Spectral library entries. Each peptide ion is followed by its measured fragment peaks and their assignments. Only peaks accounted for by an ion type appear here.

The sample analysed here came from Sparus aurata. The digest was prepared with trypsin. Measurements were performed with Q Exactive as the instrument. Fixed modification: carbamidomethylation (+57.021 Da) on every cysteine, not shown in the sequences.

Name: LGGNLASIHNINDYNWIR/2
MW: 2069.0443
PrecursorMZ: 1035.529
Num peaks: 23
175.119 19 y1
229.092 6 GGN internal
314.182 10 a4
342.177 20 b4
588.324 7 y4
595.318 6 b7-H2O
672.821 7 y10^2
751.386 49 y5
835.476 8 a9
863.472 15 b9
866.415 7 y6
977.516 11 b10
978.989 7 y17^2
980.458 29 y7
1027.017 18 precursor-NH3^2
1090.595 9 b11
1093.537 24 y8
1207.581 49 y9
1327.622 6 y10-NH3
1344.642 100 y10
1457.725 25 y11
1544.754 47 y12
1615.794 26 y13
Confidence: secure, 99%